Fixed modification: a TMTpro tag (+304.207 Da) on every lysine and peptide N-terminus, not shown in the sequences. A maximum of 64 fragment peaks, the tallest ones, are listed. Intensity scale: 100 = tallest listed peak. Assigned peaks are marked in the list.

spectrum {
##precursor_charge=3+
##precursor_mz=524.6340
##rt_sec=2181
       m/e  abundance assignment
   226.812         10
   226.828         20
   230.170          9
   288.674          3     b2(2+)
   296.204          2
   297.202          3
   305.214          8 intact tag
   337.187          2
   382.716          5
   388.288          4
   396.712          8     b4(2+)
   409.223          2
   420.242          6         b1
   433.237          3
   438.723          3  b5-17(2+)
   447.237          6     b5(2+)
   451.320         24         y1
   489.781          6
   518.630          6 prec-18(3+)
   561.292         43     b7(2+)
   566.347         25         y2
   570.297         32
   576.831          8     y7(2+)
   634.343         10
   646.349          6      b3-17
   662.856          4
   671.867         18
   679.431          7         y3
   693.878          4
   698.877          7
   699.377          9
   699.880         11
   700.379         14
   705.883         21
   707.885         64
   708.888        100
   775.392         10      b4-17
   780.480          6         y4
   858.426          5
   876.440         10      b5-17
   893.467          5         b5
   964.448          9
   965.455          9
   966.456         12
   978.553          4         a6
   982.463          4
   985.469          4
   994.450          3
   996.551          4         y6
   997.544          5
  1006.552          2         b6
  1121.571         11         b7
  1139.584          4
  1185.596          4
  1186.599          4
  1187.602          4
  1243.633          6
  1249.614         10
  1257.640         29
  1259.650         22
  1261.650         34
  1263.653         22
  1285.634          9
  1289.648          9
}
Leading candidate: DRSETIDK (99%)
Modifications: only the fixed ones; Calculated monoisotopic mass: 1570.8812 Da; Precursor mass error: -0.6 ppm; Intensity explained: 26%; Bonds covered: 6 of 7; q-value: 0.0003; Observed mass: 1570.880 Da; Order not shown by the fragments: S3-E4

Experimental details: Protease used: trypsin. Which instrument? Orbitrap Fusion Lumos.